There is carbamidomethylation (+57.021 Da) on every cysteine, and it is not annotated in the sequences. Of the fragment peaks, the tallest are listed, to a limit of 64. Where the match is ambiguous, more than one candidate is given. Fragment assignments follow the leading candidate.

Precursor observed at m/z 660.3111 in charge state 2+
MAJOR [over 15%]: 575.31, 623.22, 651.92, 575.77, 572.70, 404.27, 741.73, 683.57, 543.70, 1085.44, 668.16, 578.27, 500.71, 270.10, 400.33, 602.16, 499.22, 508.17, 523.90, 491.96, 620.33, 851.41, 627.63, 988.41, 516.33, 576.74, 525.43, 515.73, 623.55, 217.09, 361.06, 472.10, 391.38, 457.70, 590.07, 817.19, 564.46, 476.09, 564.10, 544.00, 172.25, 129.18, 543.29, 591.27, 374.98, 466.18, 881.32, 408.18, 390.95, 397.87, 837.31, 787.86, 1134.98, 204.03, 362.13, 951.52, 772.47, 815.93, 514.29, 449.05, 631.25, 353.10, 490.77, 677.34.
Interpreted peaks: 668.16 y5, 408.18 y6(2+) +F, 390.95 b3 +ETC
Best hit: ETCNFDHIKR (prob. 0.85)
PTMs: only the fixed ones; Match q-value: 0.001; From protein: Glutathione S-transferase-like (Tery_4511, Q10W78); Species: Trichodesmium erythraeum; Order taken from the database: E1-C3, D6-R10

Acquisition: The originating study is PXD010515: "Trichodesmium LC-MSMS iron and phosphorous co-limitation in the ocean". The origin of the sample is Trichodesmium erythraeum IMS101. Sample conditions: strain: IMS101. Cleaved with trypsin. The spectra were recorded on Orbitrap Fusion. MS2 resolution: low (0.5 m/z tolerance).